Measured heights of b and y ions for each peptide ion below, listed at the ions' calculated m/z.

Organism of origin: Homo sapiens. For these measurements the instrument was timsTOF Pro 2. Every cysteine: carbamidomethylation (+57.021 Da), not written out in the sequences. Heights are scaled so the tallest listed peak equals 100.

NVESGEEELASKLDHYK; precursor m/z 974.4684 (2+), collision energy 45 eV
343.16 100 = b3
447.24 91 = y3
1332.68 74 = y11
803.44 67 = y6
890.47 67 = y7
562.26 52 = y4
310.18 43 = y2
430.19 42 = b4
1074.59 32 = y9
1058.46 28 = b10
1273.59 28 = b12
1203.64 27 = y10
874.34 26 = b8
487.21 22 = b5
1605.78 22 = y14
961.51 16 = y8
675.35 13 = y5
1518.74 13 = y13
616.26 12 = b6
1501.70 12 = b14
987.43 11 = b9
1386.67 11 = b13
1461.72 11 = y12

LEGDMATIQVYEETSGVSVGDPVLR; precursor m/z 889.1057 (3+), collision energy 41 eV
941.54 100 = y9
656.37 97 = y6
1058.52 94 = b10
484.32 86 = y4
842.47 85 = y8
755.44 82 = y7
1315.69 72 = y13
718.31 65 = b7
1085.59 58 = y11
1212.09 46 = y23^2
804.40 40 = y15^2
831.39 37 = b8
998.56 34 = y10
599.35 17 = y5
1350.62 17 = b12

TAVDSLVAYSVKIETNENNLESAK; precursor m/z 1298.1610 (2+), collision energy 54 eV
686.37 100 = b7
1018.48 98 = y9
904.44 67 = y8
1489.75 64 = y13
547.31 53 = y5
757.41 43 = b8
775.39 17 = y7
1476.79 17 = b14

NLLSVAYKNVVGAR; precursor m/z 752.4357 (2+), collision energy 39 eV
1102.63 100 = b10
228.13 89 = b2
303.18 87 = y3
977.55 81 = y9
341.22 74 = b3
598.36 68 = b6
1163.65 68 = y11
1276.74 68 = y12
428.25 56 = b4
615.36 40 = y6
527.32 39 = b5
1076.62 34 = y10
402.25 19 = y4
743.45 19 = y7
906.52 18 = y8